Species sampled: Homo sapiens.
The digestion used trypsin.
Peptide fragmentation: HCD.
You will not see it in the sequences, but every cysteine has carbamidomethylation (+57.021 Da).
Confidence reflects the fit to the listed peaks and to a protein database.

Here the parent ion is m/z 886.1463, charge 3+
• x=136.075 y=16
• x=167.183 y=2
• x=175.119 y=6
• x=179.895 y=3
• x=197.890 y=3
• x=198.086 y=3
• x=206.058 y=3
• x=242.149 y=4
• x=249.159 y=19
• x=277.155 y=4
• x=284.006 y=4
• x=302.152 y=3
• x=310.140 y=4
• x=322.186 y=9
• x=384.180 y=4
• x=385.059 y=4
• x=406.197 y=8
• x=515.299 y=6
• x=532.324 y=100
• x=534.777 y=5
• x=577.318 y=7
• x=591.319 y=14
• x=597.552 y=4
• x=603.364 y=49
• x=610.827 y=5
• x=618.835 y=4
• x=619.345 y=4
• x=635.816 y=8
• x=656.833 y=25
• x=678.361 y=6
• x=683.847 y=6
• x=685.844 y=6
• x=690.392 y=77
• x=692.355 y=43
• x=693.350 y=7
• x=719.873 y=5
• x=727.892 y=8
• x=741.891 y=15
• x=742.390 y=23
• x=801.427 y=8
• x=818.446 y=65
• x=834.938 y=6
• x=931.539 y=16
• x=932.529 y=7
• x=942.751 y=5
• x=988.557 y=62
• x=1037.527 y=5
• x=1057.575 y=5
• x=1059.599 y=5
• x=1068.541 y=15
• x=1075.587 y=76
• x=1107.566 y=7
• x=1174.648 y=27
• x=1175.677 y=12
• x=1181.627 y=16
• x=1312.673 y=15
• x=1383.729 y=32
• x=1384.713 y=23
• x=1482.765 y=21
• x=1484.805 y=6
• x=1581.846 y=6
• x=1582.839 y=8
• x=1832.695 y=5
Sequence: LYELNNLHALMAVVSGLQSAPIFR
Certainty: very high
Modified residues: none | Formula: C121H194N32O33S | Error: -1.4 ppm | Backbone bonds with an ion: 16 of 23 | Protein: Ras-specific guanine nucleotide-releasing factor RalGPS2 (RALGPS2, Q86X27) | Location: 131-154 | Organism: Homo sapiens
What each peak is: y1 at 175.119 | y2 at 322.186 | y4 at 532.324 | y5 at 603.364 | y6 at 690.392 | y7 at 818.446 | y8 at 931.539 | y9 at 988.557 | y10 at 1075.587 | y11 at 1174.648 | b2 at 277.155 | b3 at 406.197 | b9 at 1068.541 | b9++ at 534.777 | b10 at 1181.627 | b10++ at 591.319 | b11 at 1312.673 | b11++ at 656.833 | b12++ at 692.355 | b13 at 1482.765 | b13++ at 741.891 | b14 at 1581.846 | b15++ at 834.938 | y4-NH3 at 515.299 | y7-NH3 at 801.427 | y10-H2O at 1057.575 | b12-NH3++ at 683.847 | a2 at 249.159 | LQ internal at 242.149 | MAV internal at 302.152 | imm(Y) at 136.075 | b13++ isotope at 742.390 | b14 isotope at 1582.839